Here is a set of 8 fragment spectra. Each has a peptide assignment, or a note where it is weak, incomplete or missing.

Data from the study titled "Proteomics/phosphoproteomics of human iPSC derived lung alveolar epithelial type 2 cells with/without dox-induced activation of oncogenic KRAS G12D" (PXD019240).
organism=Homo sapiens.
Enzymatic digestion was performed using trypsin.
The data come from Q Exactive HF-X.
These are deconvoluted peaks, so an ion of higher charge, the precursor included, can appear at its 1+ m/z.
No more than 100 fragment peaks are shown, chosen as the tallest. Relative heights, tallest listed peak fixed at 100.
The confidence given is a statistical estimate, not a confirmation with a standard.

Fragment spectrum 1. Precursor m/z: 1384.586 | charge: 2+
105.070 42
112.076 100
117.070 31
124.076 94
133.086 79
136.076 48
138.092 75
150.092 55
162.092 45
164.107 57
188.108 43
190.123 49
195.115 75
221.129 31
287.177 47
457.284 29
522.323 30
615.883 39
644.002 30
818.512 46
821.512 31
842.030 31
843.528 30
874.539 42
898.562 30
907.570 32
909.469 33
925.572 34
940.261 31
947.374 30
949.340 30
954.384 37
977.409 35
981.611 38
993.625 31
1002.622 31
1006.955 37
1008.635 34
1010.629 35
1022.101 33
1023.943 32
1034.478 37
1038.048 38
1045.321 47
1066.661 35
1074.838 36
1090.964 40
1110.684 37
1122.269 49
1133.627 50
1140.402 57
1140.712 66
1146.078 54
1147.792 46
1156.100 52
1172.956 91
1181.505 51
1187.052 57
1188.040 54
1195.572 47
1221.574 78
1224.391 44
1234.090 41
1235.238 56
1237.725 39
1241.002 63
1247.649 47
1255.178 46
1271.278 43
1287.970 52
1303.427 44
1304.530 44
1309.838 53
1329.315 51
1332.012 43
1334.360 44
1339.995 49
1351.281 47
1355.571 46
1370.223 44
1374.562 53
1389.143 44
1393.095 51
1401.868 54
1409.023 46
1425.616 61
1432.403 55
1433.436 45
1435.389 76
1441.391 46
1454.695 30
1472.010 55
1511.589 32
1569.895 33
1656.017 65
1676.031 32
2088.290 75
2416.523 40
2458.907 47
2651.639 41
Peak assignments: none made
Putative peptide: no reliable match

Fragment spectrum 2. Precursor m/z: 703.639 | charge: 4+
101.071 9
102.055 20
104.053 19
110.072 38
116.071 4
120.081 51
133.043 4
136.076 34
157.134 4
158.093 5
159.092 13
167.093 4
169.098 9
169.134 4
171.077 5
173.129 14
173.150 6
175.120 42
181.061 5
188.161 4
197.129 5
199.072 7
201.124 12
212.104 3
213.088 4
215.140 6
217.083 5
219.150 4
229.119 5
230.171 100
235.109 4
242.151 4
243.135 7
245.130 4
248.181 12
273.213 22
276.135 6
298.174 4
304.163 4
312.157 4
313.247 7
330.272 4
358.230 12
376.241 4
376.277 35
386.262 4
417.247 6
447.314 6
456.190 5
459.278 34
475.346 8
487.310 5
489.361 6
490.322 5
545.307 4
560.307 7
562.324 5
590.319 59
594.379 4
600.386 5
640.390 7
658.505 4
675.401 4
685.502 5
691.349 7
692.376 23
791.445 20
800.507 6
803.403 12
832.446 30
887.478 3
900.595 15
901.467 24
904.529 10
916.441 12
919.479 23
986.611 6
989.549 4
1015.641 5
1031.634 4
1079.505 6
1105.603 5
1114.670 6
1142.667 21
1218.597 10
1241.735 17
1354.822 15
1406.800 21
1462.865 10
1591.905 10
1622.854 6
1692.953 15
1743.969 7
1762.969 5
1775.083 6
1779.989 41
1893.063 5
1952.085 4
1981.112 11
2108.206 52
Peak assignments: 175.120 [y1] | 304.163 [y2] | 417.247 [y3] | 545.307 [y4] | 692.376 [y5] | 791.445 [y6] | 904.529 [y7] | 1105.603 [y9] | 1462.865 [y10] | 1591.905 [y11] | 1692.953 [y12] | 1779.989 [y13] | 1893.063 [y14] | 358.230 [b1] | 459.278 [b2] | 590.319 [b3] | 832.446 [b5] | 919.479 [b6] | 158.093 [y1-17] | 1762.969 [y13-17] | 901.467 [b6-18] | 562.324 [a3] | 101.071 [Imm-Q] | 102.055 [Imm-E] | 104.053 [Imm-M] | 120.081 [Imm-F] | 230.171 [cleaved tag]
Putative peptide: (tmt)-QTMLESLSTEK(tmt)NSLVFQLER (very strong)

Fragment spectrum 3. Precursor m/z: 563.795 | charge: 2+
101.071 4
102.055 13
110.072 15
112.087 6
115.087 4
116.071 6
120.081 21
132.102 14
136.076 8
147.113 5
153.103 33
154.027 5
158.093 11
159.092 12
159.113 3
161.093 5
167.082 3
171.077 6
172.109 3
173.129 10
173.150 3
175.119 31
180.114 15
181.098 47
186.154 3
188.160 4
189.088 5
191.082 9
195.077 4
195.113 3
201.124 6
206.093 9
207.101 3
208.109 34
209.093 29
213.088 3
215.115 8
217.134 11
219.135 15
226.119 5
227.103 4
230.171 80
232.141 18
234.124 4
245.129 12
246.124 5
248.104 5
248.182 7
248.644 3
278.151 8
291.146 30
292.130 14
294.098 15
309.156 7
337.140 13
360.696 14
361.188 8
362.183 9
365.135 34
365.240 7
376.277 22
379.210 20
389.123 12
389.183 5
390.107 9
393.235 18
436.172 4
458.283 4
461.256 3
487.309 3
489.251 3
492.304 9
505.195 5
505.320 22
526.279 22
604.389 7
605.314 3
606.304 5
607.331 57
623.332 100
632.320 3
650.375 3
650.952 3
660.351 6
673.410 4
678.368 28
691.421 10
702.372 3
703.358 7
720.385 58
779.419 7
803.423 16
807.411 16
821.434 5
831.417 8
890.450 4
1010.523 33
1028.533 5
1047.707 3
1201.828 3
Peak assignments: 132.102 [y1] | 219.135 [y2] | 393.235 [b1] | 492.304 [b2] | 607.331 [b3] | 678.368 [b4] | 807.411 [b5] | 201.124 [y2-18] | 660.351 [b4-18] | 890.450 [b6-18] | 365.240 [a1] | 650.375 [a4] | 779.419 [a5] | 102.055 [Imm-E] | 136.076 [Imm-Y] | 230.171 [cleaved tag]
Putative peptide: (tmt)-YVDAETSL (strong)

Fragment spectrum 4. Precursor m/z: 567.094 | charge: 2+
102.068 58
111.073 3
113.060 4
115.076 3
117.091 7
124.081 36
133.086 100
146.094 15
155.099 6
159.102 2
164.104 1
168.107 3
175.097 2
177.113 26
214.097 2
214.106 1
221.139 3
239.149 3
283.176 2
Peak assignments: none made
Putative peptide: unassigned

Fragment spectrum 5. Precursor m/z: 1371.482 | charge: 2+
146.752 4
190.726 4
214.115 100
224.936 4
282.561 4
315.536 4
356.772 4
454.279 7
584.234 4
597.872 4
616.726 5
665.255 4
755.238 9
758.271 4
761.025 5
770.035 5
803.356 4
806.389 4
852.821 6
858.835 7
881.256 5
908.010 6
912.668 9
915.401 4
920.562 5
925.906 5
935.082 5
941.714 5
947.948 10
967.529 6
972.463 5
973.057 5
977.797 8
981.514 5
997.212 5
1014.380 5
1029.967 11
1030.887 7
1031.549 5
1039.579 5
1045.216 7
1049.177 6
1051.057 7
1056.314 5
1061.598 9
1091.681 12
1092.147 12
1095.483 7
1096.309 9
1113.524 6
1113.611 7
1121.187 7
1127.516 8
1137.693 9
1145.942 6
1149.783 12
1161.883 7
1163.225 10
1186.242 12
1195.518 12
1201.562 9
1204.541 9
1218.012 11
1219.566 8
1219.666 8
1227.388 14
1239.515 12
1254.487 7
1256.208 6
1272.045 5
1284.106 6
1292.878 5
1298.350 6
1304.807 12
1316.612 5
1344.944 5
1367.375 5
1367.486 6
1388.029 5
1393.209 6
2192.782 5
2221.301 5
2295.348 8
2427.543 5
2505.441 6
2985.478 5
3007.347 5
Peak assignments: none made
Putative peptide: no reliable match

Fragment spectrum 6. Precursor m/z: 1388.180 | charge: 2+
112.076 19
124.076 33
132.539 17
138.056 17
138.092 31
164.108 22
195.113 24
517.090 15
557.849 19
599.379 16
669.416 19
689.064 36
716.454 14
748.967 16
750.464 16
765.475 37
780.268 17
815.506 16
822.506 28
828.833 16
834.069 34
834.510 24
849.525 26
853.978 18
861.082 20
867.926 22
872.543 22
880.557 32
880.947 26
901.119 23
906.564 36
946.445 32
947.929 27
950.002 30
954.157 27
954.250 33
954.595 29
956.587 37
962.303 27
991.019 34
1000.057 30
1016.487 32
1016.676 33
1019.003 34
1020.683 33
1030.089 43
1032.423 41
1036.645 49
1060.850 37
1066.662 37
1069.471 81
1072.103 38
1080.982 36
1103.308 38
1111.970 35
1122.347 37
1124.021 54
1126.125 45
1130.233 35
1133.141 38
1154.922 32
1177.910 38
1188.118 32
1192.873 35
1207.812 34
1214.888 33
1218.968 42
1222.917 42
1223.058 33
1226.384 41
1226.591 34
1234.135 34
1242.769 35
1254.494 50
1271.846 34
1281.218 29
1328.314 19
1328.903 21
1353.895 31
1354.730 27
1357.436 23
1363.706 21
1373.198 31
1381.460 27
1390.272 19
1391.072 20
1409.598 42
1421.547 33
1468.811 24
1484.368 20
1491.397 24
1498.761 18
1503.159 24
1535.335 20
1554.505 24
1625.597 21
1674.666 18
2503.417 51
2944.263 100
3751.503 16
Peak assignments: none made
Putative peptide: unidentified

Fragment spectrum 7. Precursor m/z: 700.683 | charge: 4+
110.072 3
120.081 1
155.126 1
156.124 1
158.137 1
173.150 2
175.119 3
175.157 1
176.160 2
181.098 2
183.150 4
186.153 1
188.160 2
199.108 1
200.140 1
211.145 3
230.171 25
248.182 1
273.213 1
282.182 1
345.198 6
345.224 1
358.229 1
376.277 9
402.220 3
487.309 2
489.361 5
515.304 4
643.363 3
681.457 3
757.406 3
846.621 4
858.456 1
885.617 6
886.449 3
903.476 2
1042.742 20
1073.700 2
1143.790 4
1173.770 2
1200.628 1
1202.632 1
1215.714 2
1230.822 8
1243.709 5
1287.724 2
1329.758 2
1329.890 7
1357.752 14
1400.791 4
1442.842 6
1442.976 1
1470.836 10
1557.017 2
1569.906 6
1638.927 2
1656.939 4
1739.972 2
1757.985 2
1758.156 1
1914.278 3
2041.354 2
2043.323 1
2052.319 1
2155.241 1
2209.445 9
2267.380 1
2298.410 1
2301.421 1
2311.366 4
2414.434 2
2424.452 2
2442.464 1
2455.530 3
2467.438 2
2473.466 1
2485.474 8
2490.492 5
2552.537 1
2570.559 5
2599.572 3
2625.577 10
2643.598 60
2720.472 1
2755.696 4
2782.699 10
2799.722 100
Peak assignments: 376.277 [y1] | 489.361 [y2] | 846.621 [y3] | 1042.742 [y5] | 1143.790 [y6] | 1230.822 [y7] | 1329.890 [y8] | 1442.976 [y9] | 1557.017 [y10] | 1914.278 [y11] | 2043.323 [y12] | 2455.530 [y16] | 345.198 [b1] | 402.220 [b2] | 515.304 [b3] | 643.363 [b4] | 757.406 [b5] | 886.449 [b6] | 1243.709 [b7] | 1357.752 [b8] | 1470.836 [b9] | 1569.906 [b10] | 1656.939 [b11] | 1757.985 [b12] | 2311.366 [b15] | 2424.452 [b16] | 1638.927 [b11-18] | 1739.972 [b12-18] | 487.309 [a3] | 858.456 [a6] | 1215.714 [a7] | 1329.758 [a8] | 1442.842 [a9] | 2799.722 [parent] | 230.171 [cleaved tag]
Putative peptide: (tmt)-DGLQNEK(tmt)NIVSTPVK(tmt)IK(tmt) (very strong)

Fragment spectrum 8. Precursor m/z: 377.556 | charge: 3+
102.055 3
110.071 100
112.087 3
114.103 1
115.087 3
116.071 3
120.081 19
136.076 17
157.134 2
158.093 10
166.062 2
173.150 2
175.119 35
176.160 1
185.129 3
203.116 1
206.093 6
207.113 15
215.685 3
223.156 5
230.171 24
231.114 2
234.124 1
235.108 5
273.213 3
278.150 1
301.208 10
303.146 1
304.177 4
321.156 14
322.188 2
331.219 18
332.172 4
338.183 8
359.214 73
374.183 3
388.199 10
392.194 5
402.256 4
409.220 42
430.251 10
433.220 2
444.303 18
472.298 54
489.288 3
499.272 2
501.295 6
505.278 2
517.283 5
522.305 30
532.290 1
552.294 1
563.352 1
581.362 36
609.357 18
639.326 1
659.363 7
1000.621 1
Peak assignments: 175.119 [y1] | 338.183 [y2] | 409.220 [y3] | 522.305 [y4] | 659.363 [y5] | 359.214 [b1] | 472.298 [b2] | 609.357 [b3] | 158.093 [y1-17] | 321.156 [y2-17] | 392.194 [y3-17] | 505.278 [y4-17] | 331.219 [a1] | 444.303 [a2] | 581.362 [a3] | 157.134 [IA-28 internal] | 185.129 [IA internal] | 207.113 [AY-28 internal] | 235.108 [AY internal] | 322.188 [HIA internal] | 102.055 [Imm-E] | 110.071 [Imm-H] | 112.087 [Imm-R-17] | 136.076 [Imm-Y] | 230.171 [cleaved tag]
Putative peptide: (tmt)-ELHIAYR (strong)